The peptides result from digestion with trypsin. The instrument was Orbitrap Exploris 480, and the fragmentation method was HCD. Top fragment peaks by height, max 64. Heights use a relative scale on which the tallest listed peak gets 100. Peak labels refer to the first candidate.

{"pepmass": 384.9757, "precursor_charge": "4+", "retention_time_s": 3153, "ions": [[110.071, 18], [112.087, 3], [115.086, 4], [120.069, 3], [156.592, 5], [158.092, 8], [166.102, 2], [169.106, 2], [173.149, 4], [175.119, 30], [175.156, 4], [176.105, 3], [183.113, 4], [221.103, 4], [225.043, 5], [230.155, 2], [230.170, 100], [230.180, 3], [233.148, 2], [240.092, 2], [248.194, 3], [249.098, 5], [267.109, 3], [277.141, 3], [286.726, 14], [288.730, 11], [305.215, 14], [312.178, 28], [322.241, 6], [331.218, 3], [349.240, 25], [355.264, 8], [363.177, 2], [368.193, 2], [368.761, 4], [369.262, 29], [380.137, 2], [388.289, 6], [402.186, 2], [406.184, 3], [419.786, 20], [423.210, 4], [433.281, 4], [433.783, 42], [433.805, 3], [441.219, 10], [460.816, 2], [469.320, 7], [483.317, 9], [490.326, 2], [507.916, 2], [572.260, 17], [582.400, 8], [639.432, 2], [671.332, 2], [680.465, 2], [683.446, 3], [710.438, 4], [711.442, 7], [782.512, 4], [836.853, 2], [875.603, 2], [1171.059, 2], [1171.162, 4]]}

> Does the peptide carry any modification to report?
The answer is yes: a TMTpro tag on the N-terminus and a TMTpro tag on K1.

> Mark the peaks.
110.071 H immonium
112.087 R-NH3 immonium
156.592 y2++
158.092 y1-NH3
175.119 y1
305.215 intact tag
312.178 y2
369.262 b1++
423.210 y3-H2O
433.783 b2++
441.219 y3
483.317 b3++
572.260 y4
671.332 y5

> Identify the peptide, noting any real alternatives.
1. [TMTpro]-K[TMTpro]EVMEHR (prob. 0.99)